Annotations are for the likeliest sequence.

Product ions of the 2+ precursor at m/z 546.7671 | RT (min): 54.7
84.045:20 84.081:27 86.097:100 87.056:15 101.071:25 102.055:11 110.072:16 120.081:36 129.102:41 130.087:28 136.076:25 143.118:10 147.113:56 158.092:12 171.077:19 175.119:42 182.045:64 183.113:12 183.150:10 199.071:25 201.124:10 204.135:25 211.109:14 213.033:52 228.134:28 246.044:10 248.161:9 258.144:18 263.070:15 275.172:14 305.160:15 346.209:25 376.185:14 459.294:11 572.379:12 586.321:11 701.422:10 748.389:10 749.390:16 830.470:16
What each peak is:
  84.05 Imm-E-H2O
  84.08 Imm-K-NH3
  86.10 Imm-L/I
  101.07 Imm-Q
  102.06 Imm-E
  129.10 y1-H2O
  130.09 y1-NH3
  147.11 y1
  199.07 b2-CH4SO
  258.14 y2-NH3
  263.07 b2
  275.17 y2
  346.21 y3
  459.29 y4
  572.38 y5
  701.42 y6
  830.47 y7
Leading candidate: DM[+15.9949]EELLAQK (0.99)
Chemical formula: C45H77N11O18S | Calculated monoisotopic mass: 1091.5169 Da | Precursor mass error: +2.5 ppm | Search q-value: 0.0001 | From protein: Protein containing ALS2cr12 (ALS2CR12) signature (B0507.8, Q22882) | Protein's organism: Caenorhabditis elegans | Neutral mass: 1091.520 Da | Order not fixed by the main ion series: D1-M2

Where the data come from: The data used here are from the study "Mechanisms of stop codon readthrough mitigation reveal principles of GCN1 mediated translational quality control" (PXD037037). The study covers Caenorhabditis elegans and Homo sapiens. The proteins underwent trypsin digestion. Peptides were fragmented with HCD and the spectra were recorded on Q Exactive HF.